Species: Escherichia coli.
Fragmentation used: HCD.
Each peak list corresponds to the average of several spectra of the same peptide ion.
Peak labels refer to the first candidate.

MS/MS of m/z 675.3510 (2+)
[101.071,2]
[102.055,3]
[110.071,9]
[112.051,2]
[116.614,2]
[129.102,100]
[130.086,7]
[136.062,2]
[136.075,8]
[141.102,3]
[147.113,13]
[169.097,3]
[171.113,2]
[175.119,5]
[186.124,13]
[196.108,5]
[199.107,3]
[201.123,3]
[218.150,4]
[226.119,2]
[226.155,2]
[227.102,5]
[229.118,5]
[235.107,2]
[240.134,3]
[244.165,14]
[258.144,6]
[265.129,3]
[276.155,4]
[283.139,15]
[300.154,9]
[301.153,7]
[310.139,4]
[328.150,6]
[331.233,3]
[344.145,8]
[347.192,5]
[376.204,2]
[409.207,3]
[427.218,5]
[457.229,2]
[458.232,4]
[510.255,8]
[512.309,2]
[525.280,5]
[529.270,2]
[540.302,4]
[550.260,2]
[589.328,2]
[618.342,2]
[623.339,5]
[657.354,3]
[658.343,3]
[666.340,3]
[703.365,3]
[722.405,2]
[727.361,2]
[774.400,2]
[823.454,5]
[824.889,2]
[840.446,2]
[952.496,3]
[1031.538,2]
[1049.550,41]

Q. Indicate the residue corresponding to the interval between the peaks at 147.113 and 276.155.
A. For a gap of 129.042, the match is glutamate (E), with residue mass 129.043.

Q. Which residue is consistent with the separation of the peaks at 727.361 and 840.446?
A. A gap of 113.085 fits leucine or isoleucine (L/I), residue mass 113.084.

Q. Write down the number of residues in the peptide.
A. Peptide length = 12 residues.

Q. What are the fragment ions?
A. 102.055 [Imm-E], 129.102 [y1-H2O], 130.086 [y1-NH3], 136.075 [Imm-Y], 147.113 [y1], 258.144 [y2-H2O], 276.155 [y2], 283.139 [b3-H2O], 301.153 [b3], 310.139 [internal PET-H2O], 328.150 [internal PET], 347.192 [y3], 427.218 [internal PETV], 510.255 [y4], 525.280 [y9(2+)], 540.302 [internal PETVL], 589.328 [y10(2+)], 623.339 [y5], 666.340 [p-H2O(2+)], 703.365 [internal PETVLY], 722.405 [y6], 727.361 [b7], 823.454 [y7], 840.446 [b8], 952.496 [y8], 1031.538 [y9-H2O], 1049.550 [y9]

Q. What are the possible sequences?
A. DGKPETVLYAEK, very high, 99%

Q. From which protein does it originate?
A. Cytochrome c-type biogenesis protein CcmF (ccmF, P33927), residues 553 to 564.

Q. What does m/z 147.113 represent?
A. m/z 147.113 represents y1, namely the last residue (K), charge 1+.

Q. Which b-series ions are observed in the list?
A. b3, b7 and b8.